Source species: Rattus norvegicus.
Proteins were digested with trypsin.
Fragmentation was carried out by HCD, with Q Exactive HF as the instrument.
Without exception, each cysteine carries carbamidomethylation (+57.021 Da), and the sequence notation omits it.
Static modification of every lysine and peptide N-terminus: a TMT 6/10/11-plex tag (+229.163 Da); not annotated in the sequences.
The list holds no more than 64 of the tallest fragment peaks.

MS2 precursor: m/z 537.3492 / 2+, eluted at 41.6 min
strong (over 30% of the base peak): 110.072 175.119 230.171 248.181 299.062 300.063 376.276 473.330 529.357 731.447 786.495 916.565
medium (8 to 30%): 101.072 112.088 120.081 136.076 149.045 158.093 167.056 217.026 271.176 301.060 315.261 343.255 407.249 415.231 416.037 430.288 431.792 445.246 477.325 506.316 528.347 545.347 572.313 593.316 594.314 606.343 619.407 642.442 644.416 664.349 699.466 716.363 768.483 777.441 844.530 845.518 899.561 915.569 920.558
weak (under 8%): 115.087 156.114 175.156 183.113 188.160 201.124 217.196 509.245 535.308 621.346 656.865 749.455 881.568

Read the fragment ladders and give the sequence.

From precursor m/z 537.3492 and charge 2+, the neutral mass comes to 1072.684 Da.

Series: y; read from: C-terminus; start: water plus a proton (19.018):
y1 175.119: +156.101 = R
y? 545.347: +370.228 = a gap of unknown composition
y? 644.416: +99.069 = V
y? 731.447: +87.031 = S
Step from the final y ion to the whole peptide (MH+): 342.24 = L/I with the terminal +229.16

We read the b series from the N-terminus, starting from a proton (1.007):
b1 343.255: +342.248 = L/I with the terminal +229.16
b2 430.288: +87.033 = S
b3 529.357: +99.069 = V
b4 642.442: +113.085 = L/I
b5 699.466: +57.024 = G
b6 786.495: +87.029 = S
Difference between MH+ less water and the last b ion: 269.19 = possibly L/I + R (order not shown)

The complement of y 175.119 lies 113.08 from b 786.495: L/I

Matched peptide: LSVIGSIR. Calculated mass: 1072.681 Da. The masses do not tell L from I, so that choice is not read from the ladders.

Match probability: 99%
Ions assigned:
- 112.088: immonium R-NH3
- 158.093: y1-NH3
- 175.119: y1
- 230.171: intact tag
- 271.176: y2-NH3
- 315.261: a1
- 343.255: b1
- 415.231: y4-NH3
- 430.288: b2
- 528.347: prec-H2O^2
- 529.357: b3
- 545.347: y5
- 642.442: b4
- 644.416: y6
- 699.466: b5
- 731.447: y7
- 768.483: b6-H2O
- 786.495: b6
- 881.568: b7-H2O